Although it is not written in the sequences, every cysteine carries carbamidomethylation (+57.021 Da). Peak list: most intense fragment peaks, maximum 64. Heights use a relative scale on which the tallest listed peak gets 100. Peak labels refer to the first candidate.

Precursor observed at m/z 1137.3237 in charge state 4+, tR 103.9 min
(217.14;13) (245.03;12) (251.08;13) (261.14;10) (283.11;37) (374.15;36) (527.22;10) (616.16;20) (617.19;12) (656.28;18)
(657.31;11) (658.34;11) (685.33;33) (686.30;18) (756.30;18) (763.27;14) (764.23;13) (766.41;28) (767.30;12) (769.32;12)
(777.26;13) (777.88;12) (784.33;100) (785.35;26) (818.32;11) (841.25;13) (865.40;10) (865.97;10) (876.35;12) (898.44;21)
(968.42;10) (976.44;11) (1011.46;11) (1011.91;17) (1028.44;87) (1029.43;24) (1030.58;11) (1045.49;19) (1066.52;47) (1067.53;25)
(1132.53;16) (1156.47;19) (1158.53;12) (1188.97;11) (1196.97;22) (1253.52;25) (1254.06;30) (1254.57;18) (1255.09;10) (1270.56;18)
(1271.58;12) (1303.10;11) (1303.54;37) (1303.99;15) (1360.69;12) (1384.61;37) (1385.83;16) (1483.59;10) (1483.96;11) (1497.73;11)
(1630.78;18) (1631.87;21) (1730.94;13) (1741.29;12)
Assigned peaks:
  818.32 y6
  1028.44 y8 +PI
  1156.47 y9 +K
  1270.56 y10 +N
  1384.61 y11 +N
  1483.59 y12 +V
  1630.78 y13 +F
  865.40 y14(2+) +V
  1132.53 y18(2+)
  1196.97 y19(2+) +E
  1254.06 y20(2+) +L
  1303.54 y21(2+) +V
  1497.73 y24(2+) +Q(deam)FL
  1741.29 y28(2+)
  1360.69 y34(3+)
  251.08 b2 +LH
  685.33 b6
  784.33 b7 +V
  1066.52 b10 +PGQ
  656.28 b12(2+) +PF
  766.41 b7-H2O
  756.30 a7
  1011.46 y8-NH3 or y16(2+)
  686.30 b6 isotope
  767.30 b7-H2O isotope
  785.35 b7 isotope
  1029.43 y8 isotope
  1067.53 b10 isotope
  1271.58 y10 isotope
  1631.87 y13 isotope
First choice: LHTDAFVPGQPFELQ(deam)FLVLENEYQVFVNNKPICQFAHR (speculative, 35%) / LHTDAFVPGQ(deam)PFELQFLVLENEYQVFVNNKPICQFAHR (speculative, 15%) / LHTDAFVPGQPFELQFLVLENEYQVFVNNKPICQFAHR isolated at M+1 (speculative, 10%) / LHTDAFVPGQPFELQFLVLENEYQVFVN(deam)NKPICQFAHR (speculative, 10%)

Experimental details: Proteins were digested with trypsin. Peptide fragmentation: HCD. MS2 resolution: low (0.5 m/z tolerance).